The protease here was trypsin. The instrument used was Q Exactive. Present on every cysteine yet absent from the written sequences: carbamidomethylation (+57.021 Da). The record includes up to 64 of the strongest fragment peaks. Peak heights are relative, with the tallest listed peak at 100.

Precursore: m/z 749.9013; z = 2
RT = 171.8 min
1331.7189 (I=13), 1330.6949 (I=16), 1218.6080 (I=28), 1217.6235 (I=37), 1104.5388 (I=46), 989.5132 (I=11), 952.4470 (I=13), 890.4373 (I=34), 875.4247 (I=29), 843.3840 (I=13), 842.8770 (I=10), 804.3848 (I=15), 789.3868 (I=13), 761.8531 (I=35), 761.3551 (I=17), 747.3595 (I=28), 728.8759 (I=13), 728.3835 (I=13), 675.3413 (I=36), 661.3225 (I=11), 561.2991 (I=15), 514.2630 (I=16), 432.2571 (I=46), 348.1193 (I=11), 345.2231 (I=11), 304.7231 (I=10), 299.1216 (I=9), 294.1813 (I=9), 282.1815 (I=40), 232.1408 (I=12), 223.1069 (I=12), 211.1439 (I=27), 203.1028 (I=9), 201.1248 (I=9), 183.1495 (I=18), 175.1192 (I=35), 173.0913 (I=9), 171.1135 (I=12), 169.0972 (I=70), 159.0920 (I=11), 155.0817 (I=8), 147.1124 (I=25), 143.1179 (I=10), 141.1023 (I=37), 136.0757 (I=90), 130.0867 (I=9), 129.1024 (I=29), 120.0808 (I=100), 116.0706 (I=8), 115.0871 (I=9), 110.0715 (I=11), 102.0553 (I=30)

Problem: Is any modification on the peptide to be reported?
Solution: Negative.

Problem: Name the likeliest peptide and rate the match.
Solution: APLLDVTQFGYFK (confidence 99%)

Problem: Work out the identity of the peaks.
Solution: 147.1124 y1 +K, 294.1813 y2 +F, 514.2630 y4 +GY, 661.3225 y5 +F, 789.3868 y6 +Q, 890.4373 y7 +T, 989.5132 y8 +V, 1104.5388 y9 +D, 1217.6235 y10 +L, 1330.6949 y11 +L, 169.0972 b2 +AP, 282.1815 b3 +L, 129.1024 y1-H2O, 130.0867 y1-NH3, 141.1023 a2, 183.1495 int(PL-CO), 201.1248 int(VT), 211.1439 int(PL), 120.0808 imm F, 136.0757 imm Y

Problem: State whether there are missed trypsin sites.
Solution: Count: 0.

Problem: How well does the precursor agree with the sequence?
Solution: Theoretical m/z 749.9007; mass error +0.9 ppm.